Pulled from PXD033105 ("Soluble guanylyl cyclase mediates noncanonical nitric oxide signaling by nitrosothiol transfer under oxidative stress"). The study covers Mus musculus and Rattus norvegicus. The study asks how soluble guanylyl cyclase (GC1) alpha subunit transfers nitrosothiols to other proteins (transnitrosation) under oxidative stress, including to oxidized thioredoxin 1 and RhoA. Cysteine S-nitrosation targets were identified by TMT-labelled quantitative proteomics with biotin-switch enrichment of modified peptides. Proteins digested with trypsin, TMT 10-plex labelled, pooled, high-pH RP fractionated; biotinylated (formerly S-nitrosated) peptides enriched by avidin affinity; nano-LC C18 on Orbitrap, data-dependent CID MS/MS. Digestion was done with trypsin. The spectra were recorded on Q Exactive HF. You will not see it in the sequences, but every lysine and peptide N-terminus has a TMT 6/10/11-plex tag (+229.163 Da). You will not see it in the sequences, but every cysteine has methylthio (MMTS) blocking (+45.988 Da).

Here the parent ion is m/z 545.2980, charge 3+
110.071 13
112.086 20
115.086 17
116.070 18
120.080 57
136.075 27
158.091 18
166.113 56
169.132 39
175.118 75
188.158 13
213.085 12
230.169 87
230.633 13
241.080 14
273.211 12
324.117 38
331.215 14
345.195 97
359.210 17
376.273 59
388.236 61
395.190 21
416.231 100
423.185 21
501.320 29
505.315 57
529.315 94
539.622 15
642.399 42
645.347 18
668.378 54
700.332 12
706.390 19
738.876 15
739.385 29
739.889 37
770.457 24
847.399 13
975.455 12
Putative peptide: DALIQFQEERR
Confidence: 99%
Explained intensity: 62%
Bonds covered: 8 of 10
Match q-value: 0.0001
Measured neutral mass: 1632.872 Da
What each peak is:
110.071 13 [?]
112.086 20 [R-NH3 immonium]
115.086 17 [?]
116.070 18 [?]
120.080 57 [F immonium]
136.075 27 [?]
158.091 18 [y1-NH3]
166.113 56 [y2 2+]
169.132 39 [?]
175.118 75 [y1]
188.158 13 [?]
213.085 12 [?]
230.169 87 [cleaved tag]
230.633 13 [y3 2+]
241.080 14 [?]
273.211 12 [?]
324.117 38 [?]
331.215 14 [y2]
345.195 97 [b1]
359.210 17 [?]
376.273 59 [?]
388.236 61 [a2]
395.190 21 [?]
416.231 100 [b2]
423.185 21 [?]
501.320 29 [a3]
505.315 57 [?]
529.315 94 [b3]
539.622 15 [precursor-NH3 3+]
642.399 42 [b4]
645.347 18 [y10 2+]
668.378 54 [?]
700.332 12 [y5-NH3]
706.390 19 [?]
738.876 15 [?]
739.385 29 [?]
739.889 37 [?]
770.457 24 [b5]
847.399 13 [y6-NH3]
975.455 12 [y7-NH3]